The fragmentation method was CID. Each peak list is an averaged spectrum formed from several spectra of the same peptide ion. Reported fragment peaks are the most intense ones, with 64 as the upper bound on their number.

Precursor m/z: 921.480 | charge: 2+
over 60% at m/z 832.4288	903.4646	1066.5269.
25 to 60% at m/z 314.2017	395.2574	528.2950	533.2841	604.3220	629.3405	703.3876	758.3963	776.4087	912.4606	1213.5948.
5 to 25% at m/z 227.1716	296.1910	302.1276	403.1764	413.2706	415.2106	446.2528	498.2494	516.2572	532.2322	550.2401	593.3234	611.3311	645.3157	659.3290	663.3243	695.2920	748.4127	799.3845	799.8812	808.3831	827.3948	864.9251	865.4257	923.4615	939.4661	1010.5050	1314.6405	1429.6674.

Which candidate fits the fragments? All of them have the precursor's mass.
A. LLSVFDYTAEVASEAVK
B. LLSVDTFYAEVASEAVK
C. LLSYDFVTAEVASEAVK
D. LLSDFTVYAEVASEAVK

LLSVDTFYAEVASEAVK, candidate B. In terms of matched b and y ions, the counts are 14 for A, 20 for B, 12 for C and 14 for D.

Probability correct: 99%
Matched peaks:
- y4, 446.2528
- y5, 533.2841
- y6, 604.3220
- y7, 703.3876
- y8, 832.4288
- y9, 903.4646
- y10, 1066.5269
- y11, 1213.5948
- y12, 1314.6405
- y13, 1429.6674
- y15^2, 808.3831
- y16^2, 864.9251
- b2, 227.1716
- b3, 314.2017
- b4, 413.2706
- b5, 528.2950
- b6, 629.3405
- b7, 776.4087
- b8, 939.4661
- b9, 1010.5050
- y5-17, 516.2572
- y15-18^2, 799.3845
- b3-18, 296.1910
- b4-18, 395.2574
- b6-18, 611.3311
- b7-18, 758.3963
- a7, 748.4127
- precursor-18^2, 912.4606
- SVD internal, 302.1276
- SVDT internal, 403.1764
- LSVD internal, 415.2106
- y15-18^2+i, 799.8812
- y16^2+i, 865.4257